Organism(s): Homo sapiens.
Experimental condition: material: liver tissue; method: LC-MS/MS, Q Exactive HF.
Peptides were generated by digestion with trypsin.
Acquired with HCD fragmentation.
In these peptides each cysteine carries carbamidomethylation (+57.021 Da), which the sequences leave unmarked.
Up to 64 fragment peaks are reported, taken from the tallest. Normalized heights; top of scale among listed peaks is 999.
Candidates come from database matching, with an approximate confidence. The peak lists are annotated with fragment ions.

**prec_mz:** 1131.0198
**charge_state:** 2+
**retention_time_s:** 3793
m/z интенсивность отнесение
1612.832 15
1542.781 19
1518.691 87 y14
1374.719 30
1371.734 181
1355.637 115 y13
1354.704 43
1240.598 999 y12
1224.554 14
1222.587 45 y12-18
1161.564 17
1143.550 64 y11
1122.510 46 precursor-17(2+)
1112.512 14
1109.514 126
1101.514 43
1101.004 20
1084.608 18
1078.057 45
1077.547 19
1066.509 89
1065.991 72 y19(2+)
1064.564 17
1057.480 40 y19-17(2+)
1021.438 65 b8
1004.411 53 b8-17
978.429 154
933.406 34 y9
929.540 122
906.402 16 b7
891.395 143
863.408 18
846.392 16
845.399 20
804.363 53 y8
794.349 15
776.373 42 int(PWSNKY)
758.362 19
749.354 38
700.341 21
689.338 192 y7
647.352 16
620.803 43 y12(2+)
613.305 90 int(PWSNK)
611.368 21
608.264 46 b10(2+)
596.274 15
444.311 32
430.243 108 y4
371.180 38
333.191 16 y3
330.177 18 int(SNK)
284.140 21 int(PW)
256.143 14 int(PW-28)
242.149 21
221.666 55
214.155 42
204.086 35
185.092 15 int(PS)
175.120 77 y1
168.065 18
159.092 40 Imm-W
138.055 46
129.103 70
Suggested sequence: [+43.0058]-SPWSNKYDPPLEDGAMPSAR
How sure: very strong
Molecular formula: C98H145N27O33S | Calculated monoisotopic mass: 2260.0219 Da | Precursor error: +1.4 ppm | Intensity explained: 59% | Protein match: F-actin-capping protein subunit beta (CAPZB, P47756) | Precursor neutral mass: 2260.025 Da